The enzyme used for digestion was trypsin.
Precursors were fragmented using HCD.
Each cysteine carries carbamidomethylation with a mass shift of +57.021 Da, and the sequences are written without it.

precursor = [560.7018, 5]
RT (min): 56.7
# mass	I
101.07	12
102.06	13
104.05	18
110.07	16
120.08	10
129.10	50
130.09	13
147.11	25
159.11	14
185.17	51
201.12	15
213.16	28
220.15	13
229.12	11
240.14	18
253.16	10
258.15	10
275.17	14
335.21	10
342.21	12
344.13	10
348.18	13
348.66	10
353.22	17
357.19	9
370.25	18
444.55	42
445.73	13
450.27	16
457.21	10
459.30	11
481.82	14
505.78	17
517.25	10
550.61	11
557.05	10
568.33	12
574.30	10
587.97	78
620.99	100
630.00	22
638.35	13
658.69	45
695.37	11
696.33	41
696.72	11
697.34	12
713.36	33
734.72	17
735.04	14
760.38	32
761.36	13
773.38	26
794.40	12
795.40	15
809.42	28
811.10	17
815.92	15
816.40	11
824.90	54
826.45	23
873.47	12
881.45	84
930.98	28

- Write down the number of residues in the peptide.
  Peptide length = 25 residues.

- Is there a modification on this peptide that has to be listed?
  Nope.

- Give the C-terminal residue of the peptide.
  Lysine, symbol K.

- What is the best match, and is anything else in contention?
  QKLPMDLLVLEDEKHHGAQSAALQK
Reliability: 99%
Alternative assignments: none found

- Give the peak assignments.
  m/z 101.07: a1
m/z 102.06: imm. E
m/z 104.05: imm. M
m/z 110.07: imm. H
m/z 120.08: b2-H2O++
m/z 129.10: y1-H2O
m/z 130.09: y1-NH3
m/z 147.11: y1
m/z 185.17: internal-LV-CO
m/z 201.12: internal-DL-CO
m/z 213.16: internal-LV
m/z 229.12: internal-DL
m/z 240.14: b2-NH3
m/z 258.15: y2-NH3
m/z 275.17: y2
m/z 344.13: internal-PMD
m/z 348.18: b6-H2O++
m/z 353.22: b3-NH3
m/z 357.19: b6++
m/z 370.25: b3
m/z 450.27: b4-NH3
m/z 457.21: internal-LPMD
m/z 459.30: y4
m/z 505.78: y10++
m/z 574.30: y11++
m/z 587.97: y16+++
m/z 620.99: y17+++
m/z 638.35: y12++
m/z 658.69: y18+++
m/z 695.37: b6-H2O
m/z 696.33: b6-NH3
m/z 713.36: b6
m/z 734.72: y20+++
m/z 760.38: y14++
m/z 809.42: b7-NH3
m/z 816.40: y15-NH3++
m/z 824.90: y15++
m/z 826.45: b7
m/z 873.47: y9
m/z 881.45: y16++
m/z 930.98: y17++

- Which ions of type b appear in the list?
  b3, b6 and b7.